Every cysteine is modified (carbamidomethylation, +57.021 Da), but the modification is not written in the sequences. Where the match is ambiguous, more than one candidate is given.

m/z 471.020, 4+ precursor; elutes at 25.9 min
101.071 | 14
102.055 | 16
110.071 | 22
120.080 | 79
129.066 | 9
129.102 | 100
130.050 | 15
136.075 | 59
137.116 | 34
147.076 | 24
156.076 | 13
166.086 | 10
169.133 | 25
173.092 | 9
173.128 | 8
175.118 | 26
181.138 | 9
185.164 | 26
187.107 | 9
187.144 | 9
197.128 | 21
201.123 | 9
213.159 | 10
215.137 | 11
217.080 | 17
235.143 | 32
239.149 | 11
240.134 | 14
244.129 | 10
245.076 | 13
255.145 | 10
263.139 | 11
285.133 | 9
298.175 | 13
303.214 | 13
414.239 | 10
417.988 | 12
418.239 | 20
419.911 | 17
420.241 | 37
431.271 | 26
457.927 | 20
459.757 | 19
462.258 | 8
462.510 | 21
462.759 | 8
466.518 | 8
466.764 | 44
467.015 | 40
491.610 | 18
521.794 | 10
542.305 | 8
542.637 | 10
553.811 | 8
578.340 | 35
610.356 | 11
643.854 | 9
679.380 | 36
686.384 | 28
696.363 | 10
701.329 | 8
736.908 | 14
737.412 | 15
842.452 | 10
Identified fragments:
- y1 +R, 175.118
- y2 +K, 303.214
- y3 +Q, 431.271
- y4 +F, 578.340
- y8^2, 553.811
- y9^2 +L, 610.356
- y12^3 +YNK, 542.305
- y3-NH3, 414.239
- b2-H2O, 239.149
- b2-NH3, 240.134
- b2-H2O^2, 120.080
- b8-NH3^2, 521.794
- b10-NH3^2, 643.854
- a1, 101.071
- parent-H2O^4, 466.518
- parent-NH3^4, 466.764
- imm(Y), 136.075
- parent-NH3^4 13C, 467.015
- y12^3 13C, 542.637
Peptide call: QKYNKLRQPFFQKR [99%]
Modifications: none
Elemental formula: C87H137N27O20
Theoretical neutral mass: 1880.0533 Da
Matched intensity: 35%
Order not fixed by the main ion series: Q1-K2, Y3-K5, R7-F10

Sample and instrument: Species: Homo sapiens. Experimental condition: material: cell lysate; method: SILAC, Q Exactive; silac pair: MCF-10A vs MCF-7. Peptide fragmentation: HCD.